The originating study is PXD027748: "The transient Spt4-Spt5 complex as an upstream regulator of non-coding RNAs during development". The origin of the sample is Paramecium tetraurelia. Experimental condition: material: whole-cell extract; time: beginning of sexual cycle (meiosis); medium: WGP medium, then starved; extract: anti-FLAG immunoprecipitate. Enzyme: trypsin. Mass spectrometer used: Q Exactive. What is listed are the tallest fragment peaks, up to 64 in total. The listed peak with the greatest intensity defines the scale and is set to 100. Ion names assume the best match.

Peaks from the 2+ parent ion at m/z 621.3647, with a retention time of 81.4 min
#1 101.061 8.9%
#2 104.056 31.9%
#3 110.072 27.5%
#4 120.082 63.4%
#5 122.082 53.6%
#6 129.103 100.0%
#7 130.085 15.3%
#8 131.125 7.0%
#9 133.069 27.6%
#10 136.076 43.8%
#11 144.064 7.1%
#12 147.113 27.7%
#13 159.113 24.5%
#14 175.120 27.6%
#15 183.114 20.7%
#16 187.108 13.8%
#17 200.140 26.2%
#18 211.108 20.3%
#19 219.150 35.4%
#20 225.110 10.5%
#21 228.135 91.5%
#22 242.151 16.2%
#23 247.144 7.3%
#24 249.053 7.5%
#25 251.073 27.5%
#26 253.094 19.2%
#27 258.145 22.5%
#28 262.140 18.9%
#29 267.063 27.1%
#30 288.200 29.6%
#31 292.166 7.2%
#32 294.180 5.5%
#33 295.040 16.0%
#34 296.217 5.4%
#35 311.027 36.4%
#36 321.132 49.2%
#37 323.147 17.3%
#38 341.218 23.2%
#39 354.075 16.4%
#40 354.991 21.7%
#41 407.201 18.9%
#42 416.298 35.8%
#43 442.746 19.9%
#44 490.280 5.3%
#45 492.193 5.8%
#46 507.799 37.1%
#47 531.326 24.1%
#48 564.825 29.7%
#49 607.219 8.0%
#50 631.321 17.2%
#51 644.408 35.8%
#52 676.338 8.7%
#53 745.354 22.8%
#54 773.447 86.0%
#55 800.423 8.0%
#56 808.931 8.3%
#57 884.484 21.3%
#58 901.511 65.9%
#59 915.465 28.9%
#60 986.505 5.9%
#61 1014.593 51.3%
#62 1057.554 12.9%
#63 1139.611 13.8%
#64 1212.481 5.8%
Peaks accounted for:
mz,ion
175.120,y(1)
288.200,y(2)
416.298,y(3)
531.326,y(4)
644.408,y(5)
773.447,y(6)
901.511,y(7)
1014.593,y(8)
507.799,y(8)^2
564.825,y(9)^2
228.135,b(2)
341.218,b(3)
884.484,y(7)-NH3
442.746,y(7)-NH3^2
211.108,b(2)-NH3
200.140,a(2)
Potential peptides:
1. LNLQELDKLR, confident, 99%
PTMs: none
Chemical formula: C54H96N16O17
Calculated mass: 1240.7139 Da
Matched intensity: 38%
Cleavages seen: 9 of 9
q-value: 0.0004
From protein: Uncharacterized protein (GSPATT00010783001, A0CUZ8)
Protein positions: 823-832
Species: Paramecium tetraurelia
Order not shown by the fragments: none